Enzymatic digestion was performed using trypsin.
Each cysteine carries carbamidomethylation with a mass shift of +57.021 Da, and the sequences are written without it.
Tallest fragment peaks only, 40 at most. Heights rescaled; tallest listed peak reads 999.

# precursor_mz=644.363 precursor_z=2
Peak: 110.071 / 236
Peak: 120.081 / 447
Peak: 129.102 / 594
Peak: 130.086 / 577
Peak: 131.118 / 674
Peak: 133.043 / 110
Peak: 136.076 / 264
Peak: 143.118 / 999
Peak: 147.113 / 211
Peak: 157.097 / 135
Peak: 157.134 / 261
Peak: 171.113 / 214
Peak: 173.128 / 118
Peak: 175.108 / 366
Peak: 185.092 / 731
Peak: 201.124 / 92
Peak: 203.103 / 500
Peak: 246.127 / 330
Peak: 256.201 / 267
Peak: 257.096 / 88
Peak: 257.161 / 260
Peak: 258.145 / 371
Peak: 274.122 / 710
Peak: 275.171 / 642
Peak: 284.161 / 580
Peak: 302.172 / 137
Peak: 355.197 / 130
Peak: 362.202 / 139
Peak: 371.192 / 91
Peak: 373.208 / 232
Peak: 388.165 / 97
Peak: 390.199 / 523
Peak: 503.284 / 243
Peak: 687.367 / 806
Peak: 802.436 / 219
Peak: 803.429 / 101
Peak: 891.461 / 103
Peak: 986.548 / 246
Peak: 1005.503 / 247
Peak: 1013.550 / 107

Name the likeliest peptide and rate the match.
TTVAIDAIIN[Deamidated]QK
Certainty: near certain

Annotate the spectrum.
129.10: y(1)-H2O; 130.09: y(1)-NH3; 143.12: int VA-CO; 147.11: y(1); 171.11: int VA; 173.13: int TV-CO; 175.11: a(2); 185.09: b(2)-H2O; 201.12: int TV; 203.10: b(2); 257.16: y(2)-H2O; 258.15: y(2)-NH3; 275.17: y(2); 284.16: b(3)-H2O; 302.17: b(3); 355.20: b(4)-H2O; 371.19: int AIDA; 373.21: b(4); 390.20: y(3); 503.28: y(4); 802.44: y(7); 986.55: y(9); 1013.55: b(10)

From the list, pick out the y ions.
y1, y2, y3, y4, y7 and y9.

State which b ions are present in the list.
b2, b3, b4 and b10.